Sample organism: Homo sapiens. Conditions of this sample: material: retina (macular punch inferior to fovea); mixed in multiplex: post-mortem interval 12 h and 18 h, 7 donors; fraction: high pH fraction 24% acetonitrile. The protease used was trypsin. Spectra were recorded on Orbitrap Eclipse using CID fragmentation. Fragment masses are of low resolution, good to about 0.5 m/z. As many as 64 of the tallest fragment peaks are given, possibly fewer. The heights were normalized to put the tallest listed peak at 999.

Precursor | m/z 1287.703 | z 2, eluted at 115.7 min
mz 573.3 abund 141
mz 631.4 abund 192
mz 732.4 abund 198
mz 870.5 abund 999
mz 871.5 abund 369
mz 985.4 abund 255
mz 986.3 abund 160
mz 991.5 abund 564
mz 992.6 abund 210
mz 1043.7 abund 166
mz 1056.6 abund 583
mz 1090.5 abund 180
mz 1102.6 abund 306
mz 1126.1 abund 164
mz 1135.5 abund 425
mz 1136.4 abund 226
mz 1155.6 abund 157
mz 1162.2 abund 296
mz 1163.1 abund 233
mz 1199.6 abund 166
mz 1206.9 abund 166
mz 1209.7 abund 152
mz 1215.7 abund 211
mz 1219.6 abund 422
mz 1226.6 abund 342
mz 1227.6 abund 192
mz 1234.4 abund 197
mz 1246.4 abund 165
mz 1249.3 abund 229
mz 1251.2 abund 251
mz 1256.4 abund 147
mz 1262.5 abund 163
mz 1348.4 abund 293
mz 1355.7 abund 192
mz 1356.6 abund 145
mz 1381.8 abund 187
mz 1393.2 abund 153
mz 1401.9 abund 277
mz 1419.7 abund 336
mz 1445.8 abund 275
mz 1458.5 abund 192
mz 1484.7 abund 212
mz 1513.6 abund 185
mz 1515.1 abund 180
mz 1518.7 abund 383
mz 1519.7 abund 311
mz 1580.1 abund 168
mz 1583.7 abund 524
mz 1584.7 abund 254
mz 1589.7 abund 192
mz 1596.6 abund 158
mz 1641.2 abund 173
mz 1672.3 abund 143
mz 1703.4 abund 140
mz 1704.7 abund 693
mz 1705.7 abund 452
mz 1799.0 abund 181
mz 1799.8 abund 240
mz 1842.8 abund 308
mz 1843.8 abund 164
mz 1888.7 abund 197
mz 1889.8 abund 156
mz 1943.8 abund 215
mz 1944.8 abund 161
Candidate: [+304.2071]-VLNTGSDVEEAVADALLLGDIR - 0.99
Mods: a TMTpro tag on the N-terminus
Elemental formula: C105[13C]7H189N27[15N]2O39
Calculated mass: 2573.3873 Da
Explained intensity: 58%
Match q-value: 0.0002
Neutral mass: 2573.391 Da
Identified fragments:
y5+ 573.3
b3+ 631.4
b4+ 732.4
y8+ 870.5
y8+ M+1 871.5
y9+ 985.4
y9+ M+1 986.3
b7+ 991.5
b7+ M+1 992.6
y10+ 1056.6
b8+ 1090.5
y11+ 1155.6
b9+ 1219.6
y12+ 1226.6
y12+ M+1 1227.6
y13+ 1355.7
y13+ M+1 1356.6
b11+ 1419.7
y14+ 1484.7
b12+ 1518.7
b12+ M+1 1519.7
y15+ 1583.7
y15+ M+1 1584.7
b13+ 1589.7
b14+ 1704.7
b14+ M+1 1705.7
y18+ 1842.8
y18+ M+1 1843.8
y19+ 1943.8
y19+ M+1 1944.8